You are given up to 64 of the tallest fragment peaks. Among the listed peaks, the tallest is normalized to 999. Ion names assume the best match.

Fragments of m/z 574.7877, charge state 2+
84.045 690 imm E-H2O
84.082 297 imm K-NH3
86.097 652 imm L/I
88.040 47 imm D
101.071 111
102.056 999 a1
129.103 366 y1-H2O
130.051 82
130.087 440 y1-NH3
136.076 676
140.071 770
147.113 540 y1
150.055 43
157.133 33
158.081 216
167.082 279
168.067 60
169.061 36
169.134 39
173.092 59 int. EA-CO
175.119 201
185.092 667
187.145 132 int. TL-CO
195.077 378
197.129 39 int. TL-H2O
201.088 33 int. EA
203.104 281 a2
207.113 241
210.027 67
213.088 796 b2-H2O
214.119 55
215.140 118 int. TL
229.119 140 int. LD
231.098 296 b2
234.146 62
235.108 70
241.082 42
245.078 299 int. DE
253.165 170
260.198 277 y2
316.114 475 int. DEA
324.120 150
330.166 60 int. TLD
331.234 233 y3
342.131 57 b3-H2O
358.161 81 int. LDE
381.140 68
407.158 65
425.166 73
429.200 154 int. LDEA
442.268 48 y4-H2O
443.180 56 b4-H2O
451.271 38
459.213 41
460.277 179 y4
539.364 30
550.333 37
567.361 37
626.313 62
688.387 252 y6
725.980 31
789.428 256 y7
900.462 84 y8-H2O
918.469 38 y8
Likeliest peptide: ETETLDEAIK
ID confidence: 99%
Also possible: none found
Modifications: none
Chemical formula: C48H81N11O21
Cleavages seen: 7 of 9
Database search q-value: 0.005
Protein: Methylmalonate-semialdehyde/malonate-semialdehyde dehydrogenase [acylating], mitochondrial (Aldh6a1, Q9EQ20)
Measured neutral mass: 1147.561 Da
Order not fixed by the main ion series: E1-T2, L5-D6

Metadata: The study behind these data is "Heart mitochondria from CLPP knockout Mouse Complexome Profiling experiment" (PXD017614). This sample is of Mus musculus origin. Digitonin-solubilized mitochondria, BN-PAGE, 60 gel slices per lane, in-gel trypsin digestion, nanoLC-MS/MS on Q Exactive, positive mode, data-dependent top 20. The sample: material: heart mitochondria; extract: digitonin, BN-PAGE gel slices. Digestion: trypsin. The data come from Q Exactive. Multiply charged fragments may be listed at their singly charged m/z, since the data were charge-deconvoluted.